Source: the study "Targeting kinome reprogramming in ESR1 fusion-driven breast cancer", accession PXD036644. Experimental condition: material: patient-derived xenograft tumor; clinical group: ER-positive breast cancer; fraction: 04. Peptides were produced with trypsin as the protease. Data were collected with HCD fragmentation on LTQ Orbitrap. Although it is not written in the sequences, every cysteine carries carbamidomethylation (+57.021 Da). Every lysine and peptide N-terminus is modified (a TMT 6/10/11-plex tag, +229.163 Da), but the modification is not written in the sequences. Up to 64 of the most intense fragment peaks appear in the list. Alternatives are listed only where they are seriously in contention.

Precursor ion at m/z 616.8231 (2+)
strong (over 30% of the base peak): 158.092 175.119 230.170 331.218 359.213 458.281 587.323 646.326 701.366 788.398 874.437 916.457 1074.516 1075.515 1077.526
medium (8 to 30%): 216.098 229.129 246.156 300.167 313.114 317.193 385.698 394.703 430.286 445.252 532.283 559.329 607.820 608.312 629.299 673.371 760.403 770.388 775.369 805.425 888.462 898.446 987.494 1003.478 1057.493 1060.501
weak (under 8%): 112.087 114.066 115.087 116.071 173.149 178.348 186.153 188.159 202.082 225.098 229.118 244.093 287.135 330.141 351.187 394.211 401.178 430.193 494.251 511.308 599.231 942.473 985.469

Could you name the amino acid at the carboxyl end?
Arginine (R).

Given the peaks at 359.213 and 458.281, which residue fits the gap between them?
Gap of 99.068 observed, consistent with residue mass 99.068 for valine (V).

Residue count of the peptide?
9 residues long.

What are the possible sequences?
- EVENSQAAR (confident, 99%)

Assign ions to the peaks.
175.119	y1+
230.170	cleaved tag
587.323	b3+
701.366	b4+
359.213	b1+
874.437	y8+
458.281	b2+
916.457	b6+
788.398	b5+
646.326	y6+
158.092	y1-NH3+
331.218	a1+
775.369	y7+
987.494	b7+
229.129	y2-NH3+
770.388	b5-H2O+
760.403	a5+
888.462	a6+
629.299	y6-NH3+
430.286	a2+
532.283	y5+
300.167	y3-NH3+
607.820	prec-H2O++
898.446	b6-H2O+
559.329	a3+
317.193	y3+
608.312	prec-NH3++
673.371	a4+
216.098	internal-SQ
445.252	y4+
246.156	y2+
202.082	internal-NS
112.087	immonium R-NH3
330.141	internal-NSQ
229.118	internal-VE
287.135	internal-SQA
244.093	internal-EN
430.193	internal-VENS
401.178	internal-NSQA

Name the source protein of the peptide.
Protein FAM204A (FAM204A, Q9H8W3, Homo sapiens), residues 201 to 209.

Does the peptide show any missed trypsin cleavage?
No.

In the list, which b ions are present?
b1, b2, b3, b4, b5, b6 and b7.

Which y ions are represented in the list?
y1, y2, y3, y4, y5, y6, y7 and y8.